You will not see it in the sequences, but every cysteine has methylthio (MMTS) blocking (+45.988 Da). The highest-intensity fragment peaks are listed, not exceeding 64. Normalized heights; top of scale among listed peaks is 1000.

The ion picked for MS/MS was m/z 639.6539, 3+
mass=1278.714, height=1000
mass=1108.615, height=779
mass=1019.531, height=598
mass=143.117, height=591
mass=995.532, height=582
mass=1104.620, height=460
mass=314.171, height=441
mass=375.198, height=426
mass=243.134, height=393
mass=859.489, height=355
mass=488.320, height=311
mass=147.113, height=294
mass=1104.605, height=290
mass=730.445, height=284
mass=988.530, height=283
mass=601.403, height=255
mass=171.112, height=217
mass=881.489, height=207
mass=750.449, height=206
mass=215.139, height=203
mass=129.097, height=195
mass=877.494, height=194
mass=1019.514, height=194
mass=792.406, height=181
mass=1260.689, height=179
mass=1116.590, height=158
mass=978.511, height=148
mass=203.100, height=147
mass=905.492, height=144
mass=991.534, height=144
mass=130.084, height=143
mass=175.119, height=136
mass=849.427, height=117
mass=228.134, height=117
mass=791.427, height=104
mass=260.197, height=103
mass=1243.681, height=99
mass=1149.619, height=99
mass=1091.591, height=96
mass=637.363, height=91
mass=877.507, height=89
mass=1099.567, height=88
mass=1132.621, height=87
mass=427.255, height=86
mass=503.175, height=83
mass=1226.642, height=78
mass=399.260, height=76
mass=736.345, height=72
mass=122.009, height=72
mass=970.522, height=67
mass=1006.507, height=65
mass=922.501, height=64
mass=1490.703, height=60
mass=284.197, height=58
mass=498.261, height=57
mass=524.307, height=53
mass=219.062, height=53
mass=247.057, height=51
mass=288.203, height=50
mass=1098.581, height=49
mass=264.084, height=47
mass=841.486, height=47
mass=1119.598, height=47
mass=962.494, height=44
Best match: LEALPCQQEEELLSLR (firm)
PTMs: only the fixed ones; Elemental formula: C81H137N21O28S2; Calculated mass: 1915.9383 Da; Backbone bonds with an ion: 12 of 15; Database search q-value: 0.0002; Observed mass: 1915.940 Da; Stretches of unproven order: L1-E2, C6-Q7, L13-S14
Annotated peaks:
mz,ion
314.171,b3
243.134,b2
859.489,y7
488.320,y4
730.445,y6
988.530,y8
601.403,y5
215.139,a2
1116.590,y9
175.119,y1
1099.567,y9-NH3
427.255,b4
503.175,internal PCQQ
1226.642,y10-H2O
399.260,a4
970.522,y8-H2O
1490.703,y12
524.307,b5
288.203,y2
1098.581,y9-H2O
841.486,y7-H2O

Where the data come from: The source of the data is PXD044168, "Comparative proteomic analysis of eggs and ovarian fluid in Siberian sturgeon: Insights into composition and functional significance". Organism: Acipenser baerii. Proteins were digested with trypsin. These spectra were measured on Orbitrap Exploris 480.